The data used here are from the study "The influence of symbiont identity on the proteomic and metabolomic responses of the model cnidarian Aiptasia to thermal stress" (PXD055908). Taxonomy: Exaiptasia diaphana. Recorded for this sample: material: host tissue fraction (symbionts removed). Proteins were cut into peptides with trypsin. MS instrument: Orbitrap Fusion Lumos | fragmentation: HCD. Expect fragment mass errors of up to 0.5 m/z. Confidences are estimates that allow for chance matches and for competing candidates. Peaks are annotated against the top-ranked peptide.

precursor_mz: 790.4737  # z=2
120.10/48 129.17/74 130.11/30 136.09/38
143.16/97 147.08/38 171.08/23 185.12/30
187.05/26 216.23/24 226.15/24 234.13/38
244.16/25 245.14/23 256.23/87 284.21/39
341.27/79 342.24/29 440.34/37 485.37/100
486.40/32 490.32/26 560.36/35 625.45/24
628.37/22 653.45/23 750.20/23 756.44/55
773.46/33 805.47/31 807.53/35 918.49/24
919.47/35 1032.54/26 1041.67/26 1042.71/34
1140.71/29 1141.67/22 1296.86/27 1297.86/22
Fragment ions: 147.08 = y1+, 485.37 = y4+, 1041.67 = y10+, 1140.71 = y11+, 1296.86 = y13+, 171.08 = b1+, 284.21 = b2+, 341.27 = b3+, 440.34 = b4+, 129.17 = y1-H2O+, 143.16 = a1+, 256.23 = a2+, 486.40 = y4+ iso1, 1141.67 = y11+ iso1, 1297.86 = y13+ iso1
Peptide candidates:
1) [Carbamidomethyl]-LLGVVGTDVALPQLK, highly likely, 90%
Mods: carbamidomethylation on the N-terminus
Theoretical neutral mass: 1578.9345 Da
Backbone bonds with an ion: 7 of 14
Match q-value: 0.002
Protein: VWFA domain-containing protein (A0A913YL33)
Protein's organism: Exaiptasia diaphana
Precursor neutral mass: 1578.933 Da